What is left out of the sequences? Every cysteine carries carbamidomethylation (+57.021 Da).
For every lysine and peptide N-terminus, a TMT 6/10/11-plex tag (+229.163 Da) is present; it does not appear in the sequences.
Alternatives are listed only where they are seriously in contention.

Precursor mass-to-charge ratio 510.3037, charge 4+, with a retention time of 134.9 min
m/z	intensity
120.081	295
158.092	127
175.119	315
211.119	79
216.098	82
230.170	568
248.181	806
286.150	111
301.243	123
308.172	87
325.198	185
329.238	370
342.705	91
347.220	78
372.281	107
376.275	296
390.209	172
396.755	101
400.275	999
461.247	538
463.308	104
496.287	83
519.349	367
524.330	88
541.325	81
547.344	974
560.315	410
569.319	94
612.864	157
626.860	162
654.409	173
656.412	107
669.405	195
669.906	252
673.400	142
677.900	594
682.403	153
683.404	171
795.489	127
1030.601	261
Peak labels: 175.119 y1 +R, 390.209 y3 +SQ, 461.247 y4 +A, 560.315 y5 +V, 673.400 y6 +L, 1030.601 y9 +PFL, 677.900 y12(2+) +PAR, 329.238 b1 +V, 400.275 b2 +A, 547.344 b3 +F, 342.705 b4(2+) +H, 626.860 b9(2+), 683.404 b10(2+) +L, 158.092 y1-NH3, 286.150 y2-NH3, 496.287 b7-NH3(2+), 301.243 a1, 372.281 a2, 519.349 a3, 216.098 int. SQ, 325.198 int. PAR, 569.319 int. PARPF, 682.403 int. PARPFL, 120.081 Imm-F, 230.170 cleaved tag
Suggested sequence: VAFHPARPFLLVASQR, 0.99
Calculated mass: 2037.1839 Da | Matched intensity: 73% | Cleavages seen: 11 of 15 | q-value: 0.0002

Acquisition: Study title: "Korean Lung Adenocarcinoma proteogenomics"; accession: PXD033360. Biological source: Homo sapiens. Protease: trypsin. The fragmentation method was HCD, and the measurements were made on Q Exactive.